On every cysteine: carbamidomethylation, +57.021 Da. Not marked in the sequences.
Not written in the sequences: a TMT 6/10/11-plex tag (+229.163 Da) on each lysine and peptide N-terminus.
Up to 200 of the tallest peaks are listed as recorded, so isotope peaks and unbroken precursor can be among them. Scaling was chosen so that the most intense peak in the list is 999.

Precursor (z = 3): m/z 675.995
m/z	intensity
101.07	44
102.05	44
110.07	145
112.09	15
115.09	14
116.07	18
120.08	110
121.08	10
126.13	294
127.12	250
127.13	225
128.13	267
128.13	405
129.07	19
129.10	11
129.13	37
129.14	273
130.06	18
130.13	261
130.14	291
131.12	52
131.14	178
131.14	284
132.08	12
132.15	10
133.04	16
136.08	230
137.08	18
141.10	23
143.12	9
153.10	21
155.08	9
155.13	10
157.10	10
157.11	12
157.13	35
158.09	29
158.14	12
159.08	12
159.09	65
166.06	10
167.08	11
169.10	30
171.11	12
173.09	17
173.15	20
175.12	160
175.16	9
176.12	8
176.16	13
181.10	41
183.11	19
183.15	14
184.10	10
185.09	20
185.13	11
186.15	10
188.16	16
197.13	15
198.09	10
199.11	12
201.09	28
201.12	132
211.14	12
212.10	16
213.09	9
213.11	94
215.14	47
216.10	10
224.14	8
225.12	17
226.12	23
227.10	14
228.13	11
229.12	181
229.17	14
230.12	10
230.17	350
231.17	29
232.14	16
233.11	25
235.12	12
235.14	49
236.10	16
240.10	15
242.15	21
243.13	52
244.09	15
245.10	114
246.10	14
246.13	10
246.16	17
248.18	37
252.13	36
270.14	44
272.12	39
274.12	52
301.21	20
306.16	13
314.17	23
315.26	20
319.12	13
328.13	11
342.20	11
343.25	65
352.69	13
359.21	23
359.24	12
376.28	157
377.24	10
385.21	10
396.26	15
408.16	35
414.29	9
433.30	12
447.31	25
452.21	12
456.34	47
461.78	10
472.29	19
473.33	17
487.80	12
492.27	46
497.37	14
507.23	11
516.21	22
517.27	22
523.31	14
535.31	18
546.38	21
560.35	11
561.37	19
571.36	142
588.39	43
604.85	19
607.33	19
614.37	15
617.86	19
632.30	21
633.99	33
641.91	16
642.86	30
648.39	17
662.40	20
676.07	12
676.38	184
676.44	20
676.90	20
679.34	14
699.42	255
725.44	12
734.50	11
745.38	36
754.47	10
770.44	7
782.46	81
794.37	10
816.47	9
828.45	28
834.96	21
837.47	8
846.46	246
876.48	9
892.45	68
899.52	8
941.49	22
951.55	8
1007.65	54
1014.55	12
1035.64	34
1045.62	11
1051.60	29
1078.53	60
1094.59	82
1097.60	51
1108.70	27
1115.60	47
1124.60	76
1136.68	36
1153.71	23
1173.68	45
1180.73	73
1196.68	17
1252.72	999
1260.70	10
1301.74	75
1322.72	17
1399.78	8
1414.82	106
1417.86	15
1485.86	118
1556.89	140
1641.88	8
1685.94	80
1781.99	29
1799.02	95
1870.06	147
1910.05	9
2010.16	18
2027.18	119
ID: ILDQM[+15.9949]PATPSSPM[+15.9949]YVD (90%)
Modifications: oxidation on M5 and oxidation on M13
Calculated mass: 2024.9638 Da
Intensity explained: 42%
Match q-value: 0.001
Protein's organism: Homo sapiens
Observed mass: 2024.963 Da
Stretches of unproven order: P6-A7, P9-Y14, V15-D16
Peak annotations:
233.11: y2
343.25: b1
456.34: b2
571.36: b3
699.42: b4
846.46: b5
1014.55: b7
1115.60: b8
782.46: b5-CH4SO
828.45: b5-H2O
1051.60: b8-CH4SO
1097.60: b8-H2O
1322.72: b11-CH4SO
315.26: a1
101.07: imm. Q
136.08: imm. Y
230.17: intact tag
126.13: reporter
127.12: reporter
127.13: reporter
128.13: reporter
128.13: reporter
129.13: reporter
129.14: reporter
130.13: reporter
130.14: reporter
131.14: reporter
131.14: reporter
132.15: reporter iso1
137.08: imm. Y iso1
231.17: intact tag iso1

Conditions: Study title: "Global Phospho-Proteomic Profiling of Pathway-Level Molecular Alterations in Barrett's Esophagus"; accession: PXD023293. Sample: Homo sapiens. Experimental condition: material: esophageal biopsy; multiplexed: Barrett's esophagus, paired adjacent normal and non-Barrett's control biopsies. The proteins had been digested by trypsin. The mass spectrometer used for acquisition was Q Exactive HF-X. Note that fragments of known charge are reported as if singly charged.